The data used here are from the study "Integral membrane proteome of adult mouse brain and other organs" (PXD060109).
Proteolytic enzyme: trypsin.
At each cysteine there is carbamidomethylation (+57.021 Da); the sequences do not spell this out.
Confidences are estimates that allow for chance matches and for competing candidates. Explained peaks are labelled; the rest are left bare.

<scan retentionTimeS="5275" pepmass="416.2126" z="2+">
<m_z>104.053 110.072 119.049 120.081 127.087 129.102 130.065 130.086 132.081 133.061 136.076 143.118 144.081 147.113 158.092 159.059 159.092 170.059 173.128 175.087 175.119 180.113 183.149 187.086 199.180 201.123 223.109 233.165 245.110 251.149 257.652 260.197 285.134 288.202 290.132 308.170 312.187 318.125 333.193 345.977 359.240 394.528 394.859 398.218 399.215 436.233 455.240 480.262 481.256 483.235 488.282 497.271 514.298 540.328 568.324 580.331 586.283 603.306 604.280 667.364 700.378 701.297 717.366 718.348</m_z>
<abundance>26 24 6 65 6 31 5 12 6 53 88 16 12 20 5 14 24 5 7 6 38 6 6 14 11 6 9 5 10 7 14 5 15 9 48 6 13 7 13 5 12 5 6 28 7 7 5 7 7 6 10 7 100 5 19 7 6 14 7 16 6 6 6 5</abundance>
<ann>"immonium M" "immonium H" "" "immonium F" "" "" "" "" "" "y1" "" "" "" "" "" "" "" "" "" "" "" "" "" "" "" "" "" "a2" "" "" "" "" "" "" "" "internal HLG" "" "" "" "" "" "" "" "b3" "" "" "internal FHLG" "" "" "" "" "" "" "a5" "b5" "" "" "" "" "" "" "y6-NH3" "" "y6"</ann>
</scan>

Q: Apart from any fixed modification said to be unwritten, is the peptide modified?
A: No, none.

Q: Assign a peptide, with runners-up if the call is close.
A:
1) LFHLGMN - probable

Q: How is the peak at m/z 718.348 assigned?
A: m/z 718.348 = y6; the last 6 residues (FHLGMN), charge 1+.

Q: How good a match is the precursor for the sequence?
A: A theoretical m/z of 416.2127 puts the error at -0.3 ppm.

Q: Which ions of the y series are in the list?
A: y1 and y6.